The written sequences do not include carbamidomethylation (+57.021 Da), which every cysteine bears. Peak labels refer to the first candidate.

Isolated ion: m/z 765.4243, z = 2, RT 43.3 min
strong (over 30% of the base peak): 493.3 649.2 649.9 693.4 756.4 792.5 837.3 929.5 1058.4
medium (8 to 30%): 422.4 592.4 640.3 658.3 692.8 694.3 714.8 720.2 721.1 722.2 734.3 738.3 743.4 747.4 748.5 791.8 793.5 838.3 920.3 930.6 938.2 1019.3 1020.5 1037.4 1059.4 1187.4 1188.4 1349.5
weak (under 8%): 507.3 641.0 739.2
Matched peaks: y3 (422.4); y4 (493.3); y5 (592.4); y6 (693.4); y7 (792.5); y8 (929.5); y9 (1058.4); y10 (1187.4); y11 2+ (658.3); y12 2+ (714.8); b6 (738.3); b7 (837.3); b8 (938.2); b9 (1037.4); b12 (1349.5); b6-H2O (720.2); b8-H2O (920.3); b9-H2O (1019.3); precursor-H2O 2+ (756.4); y6 isotope (694.3); b6-H2O isotope (721.1); b6 isotope (739.2); y7 isotope (793.5); b7 isotope (838.3); y8 isotope (930.6); y9 isotope (1059.4); y10 isotope (1188.4)
Call: TLQEEHVTVAQLR[Label:13C(6)]
How sure: very high
Molecular formula: C59[13C]6H110N20O22
Calculated mass: 1528.8305 Da
Precursor mass error: +2.3 ppm
Share of listed intensity explained: 70%
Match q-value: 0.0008
Source protein: Plectin (Plec, Q9QXS1)
Neutral mass: 1528.834 Da
Residues the ladder does not order: Q11-L12

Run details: Sampled organism(s): Mus musculus. Conditions of this sample: strain: TtT/GF; material: cultured cells; silac mix: vehicle (light) and TGFβ (heavy); fraction: fraction 8. Proteolysis: trypsin. What were the spectra measured on? LTQ Orbitrap. Fragment m/z values are accurate only to about 0.5.